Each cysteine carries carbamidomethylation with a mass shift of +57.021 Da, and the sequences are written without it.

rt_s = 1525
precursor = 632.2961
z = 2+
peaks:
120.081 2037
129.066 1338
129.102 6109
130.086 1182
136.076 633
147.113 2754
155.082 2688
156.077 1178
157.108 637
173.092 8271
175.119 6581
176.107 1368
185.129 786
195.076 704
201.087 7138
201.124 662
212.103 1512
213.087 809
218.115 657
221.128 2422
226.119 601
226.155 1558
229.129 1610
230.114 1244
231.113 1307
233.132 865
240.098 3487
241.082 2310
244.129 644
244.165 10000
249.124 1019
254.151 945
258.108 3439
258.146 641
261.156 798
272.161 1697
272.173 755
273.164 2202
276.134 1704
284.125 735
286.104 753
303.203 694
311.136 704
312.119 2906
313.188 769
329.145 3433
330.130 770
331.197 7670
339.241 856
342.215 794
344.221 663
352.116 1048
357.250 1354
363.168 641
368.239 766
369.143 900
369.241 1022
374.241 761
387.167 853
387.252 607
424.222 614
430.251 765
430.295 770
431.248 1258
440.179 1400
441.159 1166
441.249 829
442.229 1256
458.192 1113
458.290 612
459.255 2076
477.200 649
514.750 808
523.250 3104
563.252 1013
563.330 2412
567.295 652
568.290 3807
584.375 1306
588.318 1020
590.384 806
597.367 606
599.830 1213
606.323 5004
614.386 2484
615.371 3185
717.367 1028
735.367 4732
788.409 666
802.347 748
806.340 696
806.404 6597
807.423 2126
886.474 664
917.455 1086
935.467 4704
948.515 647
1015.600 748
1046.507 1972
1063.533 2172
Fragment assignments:
mz,ion
120.081,imm F
129.102,y_1-H2O
130.086,y_1-NH3
147.113,y_1
173.092,a_2
201.087,b_2
226.155,y_2-H2O
230.114,EQ-CO internal
240.098,EQ-H2O internal
244.165,y_2
258.108,EQ internal
276.134,FQ internal
311.136,b_3-H2O
312.119,b_3-NH3
313.188,y_3-H2O
329.145,b_3
330.130,EAE internal
331.197,y_3
363.168,FQS internal
440.179,b_4-H2O
441.159,b_4-NH3
441.249,y_4-H2O
442.229,y_4-NH3
458.192,b_4
459.255,y_4
477.200,EAEF internal
523.250,y_9-H2O 2+
588.318,y_5-H2O
606.323,y_5
735.367,y_6
806.404,y_7
Candidate sequences:
- AEQEAEFQSPK, probability 99%
PTMs: none
Formula: C54H82N14O21
Calculated mass: 1262.5779 Da
Mass error: -0.2 ppm
Cleavages seen: 9 of 10
Protein: Inter-alpha-trypsin inhibitor heavy chain H4 (ITIH4, Q14624)
Location: 527-537
Species: Homo sapiens
Measured neutral mass: 1262.578 Da

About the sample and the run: This one is from Homo sapiens. The sample: clinical group: histologically normal; time: fetal; material: gut; extract: basic reversed-phase peptide fractionation; method: basic reversed-phase fractionation, LTQ Orbitrap Elite; fraction: 05. Spectra were acquired by HCD fragmentation.